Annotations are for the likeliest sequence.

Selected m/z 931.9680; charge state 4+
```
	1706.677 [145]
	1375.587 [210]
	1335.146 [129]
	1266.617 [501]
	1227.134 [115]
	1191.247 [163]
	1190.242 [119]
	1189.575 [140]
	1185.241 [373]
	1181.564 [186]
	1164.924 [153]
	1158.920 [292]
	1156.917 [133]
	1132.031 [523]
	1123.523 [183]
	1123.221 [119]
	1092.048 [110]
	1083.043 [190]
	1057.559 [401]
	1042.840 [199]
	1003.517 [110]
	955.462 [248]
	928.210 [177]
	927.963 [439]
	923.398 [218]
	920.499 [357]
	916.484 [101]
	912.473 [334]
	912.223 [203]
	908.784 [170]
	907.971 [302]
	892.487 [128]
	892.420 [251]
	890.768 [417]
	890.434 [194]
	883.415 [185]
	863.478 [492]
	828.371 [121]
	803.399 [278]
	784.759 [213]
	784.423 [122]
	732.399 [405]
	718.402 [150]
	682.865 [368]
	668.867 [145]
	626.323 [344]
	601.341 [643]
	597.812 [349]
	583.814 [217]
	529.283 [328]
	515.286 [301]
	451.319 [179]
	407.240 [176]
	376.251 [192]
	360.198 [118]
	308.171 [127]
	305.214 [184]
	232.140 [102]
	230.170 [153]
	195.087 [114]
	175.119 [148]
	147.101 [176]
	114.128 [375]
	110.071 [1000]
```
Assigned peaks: 175.119 [y1], 232.140 [y2], 360.198 [y3], 601.341 [y5], 803.399 [y7], 916.484 [y8], 1003.517 [y9], 1375.587 [y11], 1132.031 [y16 2+], 1181.564 [y17 2+], 1266.617 [y19 2+], 1335.146 [y20 2+], 890.434 [y20 3+], 376.251 [b1], 1123.523 [y16-NH3 2+], 308.171 [int HGL], 407.240 [int HGLV], 110.071 [imm(H)], 305.214 [tag ion], 890.768 [y20 3+ M+1]
Candidate: (+304.21)-ATLGTNGHHGLVPK(+304.21)ENDY(+79.97)ESISDLQQGR
Confidence: 0.90
Mods: a TMTpro tag on the N-terminus, a TMTpro tag on K14 and phosphorylation on Y18
Molecular formula: C144[13C]14H253N42[15N]4O55P
Calculated mass: 3723.8503 Da
Mass error: -2.0 ppm
Intensity explained: 35%
Bond coverage: 13 of 27
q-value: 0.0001
Source protein: Phosphoprotein associated with glycosphingolipid-enriched microdomains 1 (PAG1, Q9NWQ8)
Neutral mass: 3723.843 Da
Order not fixed by the main ion series: T2-H8, G10-L11, P13-D17, Y18-E19, S22-D23, L24-Q25

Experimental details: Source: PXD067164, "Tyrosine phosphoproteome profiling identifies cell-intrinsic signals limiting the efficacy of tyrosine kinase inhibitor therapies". Sample from Homo sapiens. Experimental condition: material: cultured cancer cells; medium: RPMI-1640 with 10% FBS; extract: phosphotyrosine peptide immunoprecipitation then Fe-NTA enrichment. Cleavage enzyme: trypsin. MS instrument: Orbitrap Exploris 480 | fragmentation: HCD.